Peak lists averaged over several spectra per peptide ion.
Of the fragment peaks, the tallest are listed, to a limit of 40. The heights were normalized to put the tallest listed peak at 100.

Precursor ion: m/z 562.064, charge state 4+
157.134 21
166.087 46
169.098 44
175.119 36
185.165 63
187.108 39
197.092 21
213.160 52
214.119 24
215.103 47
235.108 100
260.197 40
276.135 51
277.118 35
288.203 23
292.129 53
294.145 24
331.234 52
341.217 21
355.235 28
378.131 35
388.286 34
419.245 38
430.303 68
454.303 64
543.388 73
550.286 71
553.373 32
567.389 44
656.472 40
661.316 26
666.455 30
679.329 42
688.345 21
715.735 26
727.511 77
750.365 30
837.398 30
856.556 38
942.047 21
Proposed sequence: VDFDADKLKEN(deam)LEALLVALK 90%
Modified residues: deamidation on N11
Elemental formula: C102H169N23O33
Explained intensity: 32%
Bond coverage: 8 of 19
From protein: Large ribosomal subunit protein uL1 (rplA, P0A7L0)
Peak annotations:
y2	260.197
y3	331.234
y4	430.303
y5	543.388
y6	656.472
y7	727.511
y8	856.556
b2	215.103
b2-18	197.092
a2	187.108
int(DFD)	378.131

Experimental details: Sample: Escherichia coli. Fragmentation was carried out by HCD.